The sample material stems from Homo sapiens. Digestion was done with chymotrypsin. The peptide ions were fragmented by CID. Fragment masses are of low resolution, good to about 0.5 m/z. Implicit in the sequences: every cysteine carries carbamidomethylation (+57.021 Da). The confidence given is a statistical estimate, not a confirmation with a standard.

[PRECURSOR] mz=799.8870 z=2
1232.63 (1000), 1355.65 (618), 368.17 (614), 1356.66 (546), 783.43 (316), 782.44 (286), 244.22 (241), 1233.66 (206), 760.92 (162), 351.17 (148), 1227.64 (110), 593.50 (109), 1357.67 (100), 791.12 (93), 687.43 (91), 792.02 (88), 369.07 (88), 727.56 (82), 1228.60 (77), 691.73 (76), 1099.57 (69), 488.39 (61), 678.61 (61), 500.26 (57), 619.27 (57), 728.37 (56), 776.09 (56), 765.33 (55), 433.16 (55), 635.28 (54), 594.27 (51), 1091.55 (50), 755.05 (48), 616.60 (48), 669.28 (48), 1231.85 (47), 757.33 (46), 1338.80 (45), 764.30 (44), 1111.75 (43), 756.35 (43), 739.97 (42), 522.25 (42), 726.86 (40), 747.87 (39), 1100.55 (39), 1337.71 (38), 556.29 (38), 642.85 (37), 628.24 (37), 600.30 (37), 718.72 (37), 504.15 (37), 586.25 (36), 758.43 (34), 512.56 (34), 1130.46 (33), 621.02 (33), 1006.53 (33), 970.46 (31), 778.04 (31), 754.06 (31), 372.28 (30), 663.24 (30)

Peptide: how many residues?
It contains 14 residues.

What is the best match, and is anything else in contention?
GLQVAEDQEEKQPQ - 0.99

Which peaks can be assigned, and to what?
244.22 y2; 372.28 y3; 500.26 y4; 758.43 y6; 791.12 prec-H2O²⁺; 970.46 b9; 1099.57 b10; 1100.55 b10+i; 1130.46 y9; 1227.64 b11; 1228.60 b11+i; 1337.71 b12-H2O; 1355.65 b12; 1356.66 b12+i